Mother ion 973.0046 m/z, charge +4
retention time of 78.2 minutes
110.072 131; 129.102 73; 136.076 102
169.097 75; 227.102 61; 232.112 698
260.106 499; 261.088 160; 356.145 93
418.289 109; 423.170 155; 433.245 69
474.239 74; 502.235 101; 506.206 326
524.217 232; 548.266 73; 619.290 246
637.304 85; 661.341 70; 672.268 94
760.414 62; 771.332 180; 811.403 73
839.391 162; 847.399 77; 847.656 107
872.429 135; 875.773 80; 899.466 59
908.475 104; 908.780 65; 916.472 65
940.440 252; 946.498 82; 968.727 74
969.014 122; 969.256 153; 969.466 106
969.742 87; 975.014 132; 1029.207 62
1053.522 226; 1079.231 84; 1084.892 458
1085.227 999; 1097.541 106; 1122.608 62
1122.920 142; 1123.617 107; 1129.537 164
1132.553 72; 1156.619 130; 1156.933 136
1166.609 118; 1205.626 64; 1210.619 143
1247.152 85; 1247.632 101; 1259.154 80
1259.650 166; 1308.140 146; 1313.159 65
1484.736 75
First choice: C(+57.02)VYTIPAHQNLVTGVKFEPIHGNFLLTGAYDNTAK (0.90)
Modifications: carbamidomethylation on C1
Error: +5.8 ppm
Share of listed intensity explained: 60%
Cleavages seen: 14 of 34
Precursor neutral mass: 3887.989 Da
Peak assignments: 110.07 imm. H | 129.10 y1-H2O+ | 136.08 imm. Y | 169.10 internal PA | 227.10 internal EP | 232.11 a2+ | 260.11 b2+ | 423.17 b3+ | 433.25 y4+ | 506.21 b4-H2O+ | 524.22 b4+ | 548.27 y5+ | 619.29 b5-H2O+ | 637.30 b5+ | 661.34 internal PAHQNL | 811.40 y15++ | 839.39 y8+ | 908.48 b24+++ | 916.47 y17++ | 940.44 y9+ | 1053.52 y10+ | 1084.89 y30+++ | 1085.23 y30+++ M+1 | 1122.61 y31+++ | 1166.61 y11+ | 1210.62 y33+++ | 1247.15 y23++ | 1484.74 y14+

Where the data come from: The sample was obtained from Homo sapiens. Sample details: extract: whole proteome; method: triplex SILAC (light/medium/heavy), basic reversed-phase fractionation, Q Exactive; silac mix: light DMSO, medium lenalidomide 1 uM, heavy lenalidomide 10 uM; fraction: 06. Protease: trypsin. Method used for fragmentation: HCD.